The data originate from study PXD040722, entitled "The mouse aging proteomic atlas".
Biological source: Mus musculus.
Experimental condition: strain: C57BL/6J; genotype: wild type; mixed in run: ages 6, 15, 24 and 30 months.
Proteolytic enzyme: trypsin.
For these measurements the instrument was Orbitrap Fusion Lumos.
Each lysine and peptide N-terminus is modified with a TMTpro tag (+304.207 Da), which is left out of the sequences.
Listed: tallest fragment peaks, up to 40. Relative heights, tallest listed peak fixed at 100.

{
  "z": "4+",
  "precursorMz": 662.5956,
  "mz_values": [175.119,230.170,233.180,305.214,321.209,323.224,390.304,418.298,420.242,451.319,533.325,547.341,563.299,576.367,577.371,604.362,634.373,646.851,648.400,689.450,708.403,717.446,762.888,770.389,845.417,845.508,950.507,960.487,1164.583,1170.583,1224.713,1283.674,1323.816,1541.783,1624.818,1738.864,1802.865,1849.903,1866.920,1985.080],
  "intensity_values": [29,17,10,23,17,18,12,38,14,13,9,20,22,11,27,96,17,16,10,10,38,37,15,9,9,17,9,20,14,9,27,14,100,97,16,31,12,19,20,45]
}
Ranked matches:
  IEGIQNM(+15.99)PNVRDHDASVYLR [probable]
Modifications: oxidation on M7 | Precursor error: +0.9 ppm | Share of listed intensity explained: 55% | Bonds covered: 9 of 19 | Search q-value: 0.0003 | Precursor neutral mass: 2646.353 Da
Labelled peaks:
m/z 175.119: y(1)+
m/z 305.214: tag ion
m/z 390.304: a(1)+
m/z 418.298: b(1)+
m/z 547.341: b(2)+
m/z 576.367: a(3)+
m/z 604.362: b(3)+
m/z 689.450: a(4)+
m/z 708.403: y(6)+
m/z 717.446: b(4)+
m/z 762.888: y(13)-NH3++
m/z 845.508: b(5)+
m/z 960.487: y(8)+
m/z 1541.783: y(13)+
m/z 1624.818: y(14)-CH4SO+
m/z 1738.864: y(15)-CH4SO+
m/z 1802.865: y(15)+
m/z 1866.920: y(16)-CH4SO+